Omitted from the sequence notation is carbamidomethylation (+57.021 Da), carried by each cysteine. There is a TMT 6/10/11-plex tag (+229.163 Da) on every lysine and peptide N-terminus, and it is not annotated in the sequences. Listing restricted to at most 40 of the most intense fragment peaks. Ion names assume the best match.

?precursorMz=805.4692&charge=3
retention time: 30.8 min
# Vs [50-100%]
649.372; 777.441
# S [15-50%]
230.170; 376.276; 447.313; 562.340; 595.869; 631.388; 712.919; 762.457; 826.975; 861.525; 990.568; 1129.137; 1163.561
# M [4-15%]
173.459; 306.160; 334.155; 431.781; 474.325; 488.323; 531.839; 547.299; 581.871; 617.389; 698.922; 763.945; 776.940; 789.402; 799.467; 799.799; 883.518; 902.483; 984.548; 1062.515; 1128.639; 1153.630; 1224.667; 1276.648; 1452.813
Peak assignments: 777.441 [b9(2+)]; 649.372 [y4]; 762.457 [y5]; 631.388 [b7(2+)]; 826.975 [b10(2+)]; 447.313 [y2]; 595.869 [b6(2+)]; 712.919 [b8(2+)]; 861.525 [y6]; 376.276 [y1]; 990.568 [y7]; 230.170 [cleaved tag]; 562.340 [y3]; 1153.630 [y8]; 799.799 [prec-NH3(3+)]; 488.323 [b4(2+)]; 883.518 [b11(2+)]; 531.839 [b5(2+)]; 984.548 [b13(2+)]; 431.781 [b3(2+)]; 1224.667 [y9]; 799.467 [prec-H2O(3+)]
Peptide call: FKQISQAYEVLSDAK (99%)
PTMs: only the fixed ones
Monoisotopic mass: 2413.3825 Da
Matched intensity: 77%
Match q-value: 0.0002
Protein match: DnaJ homolog subfamily A member 1 (DNAJA1, P31689)
Species: Homo sapiens
Order taken from the database: F1-Q3

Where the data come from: Source organism: Homo sapiens. Experimental condition: material: sperm from semen; clinical group: normal. Proteolysis was carried out with trypsin. For these measurements the instrument was Orbitrap Fusion and fragmentation was done by HCD.